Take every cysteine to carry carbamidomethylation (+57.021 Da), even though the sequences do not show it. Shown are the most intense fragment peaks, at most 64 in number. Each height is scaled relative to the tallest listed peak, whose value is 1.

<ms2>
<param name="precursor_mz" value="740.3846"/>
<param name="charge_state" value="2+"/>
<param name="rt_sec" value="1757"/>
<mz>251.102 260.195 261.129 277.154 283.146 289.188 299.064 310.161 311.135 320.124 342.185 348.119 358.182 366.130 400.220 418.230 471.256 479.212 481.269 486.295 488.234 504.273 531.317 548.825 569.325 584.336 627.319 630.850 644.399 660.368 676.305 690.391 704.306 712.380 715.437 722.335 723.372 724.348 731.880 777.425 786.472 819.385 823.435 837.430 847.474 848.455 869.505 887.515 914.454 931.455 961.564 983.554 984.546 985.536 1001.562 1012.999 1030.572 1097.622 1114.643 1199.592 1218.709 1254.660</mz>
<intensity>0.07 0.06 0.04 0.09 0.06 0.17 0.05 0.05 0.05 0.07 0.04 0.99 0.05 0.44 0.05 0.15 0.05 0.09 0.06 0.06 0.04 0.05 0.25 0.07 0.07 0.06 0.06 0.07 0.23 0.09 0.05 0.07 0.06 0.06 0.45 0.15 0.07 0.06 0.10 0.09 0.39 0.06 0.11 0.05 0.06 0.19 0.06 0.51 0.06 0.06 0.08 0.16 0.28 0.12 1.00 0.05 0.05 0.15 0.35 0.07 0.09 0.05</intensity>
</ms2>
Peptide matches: {"DSYLNTAAILEAAK": 0.99}
Modified residues: none | Chemical formula: C65H106N16O23 | Mass error: -4.7 ppm | Cleavages seen: 9 of 13
Fragment ions: 289.188 = y3, 418.230 = y4, 531.317 = y5, 644.399 = y6, 715.437 = y7, 786.472 = y8, 887.515 = y9, 1001.562 = y10, 1114.643 = y11, 366.130 = b3, 479.212 = b4, 400.220 = y4-18, 869.505 = y9-18, 983.554 = y10-18, 984.546 = y10-17, 1097.622 = y11-17, 548.825 = y11-18^2, 630.850 = y12-17^2, 348.119 = b3-18, 676.305 = b6-18, 931.455 = b9-18, 731.880 = precursor-17^2, 251.102 = internal SY, 277.154 = internal YL

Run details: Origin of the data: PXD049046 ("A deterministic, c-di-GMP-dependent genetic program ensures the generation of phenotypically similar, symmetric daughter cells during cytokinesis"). The sample under study is from Myxococcus xanthus. Sample details: material: cells; treatment: biotin 100 µM and cephalexin 35 µg/ml; time: 4 h; medium: 1% CTT liquid medium; extract: streptavidin enrichment of biotinylated proteins, on-bead tryptic digest. Cleaved with trypsin. Fragmentation: HCD; instrument: Orbitrap Exploris 480.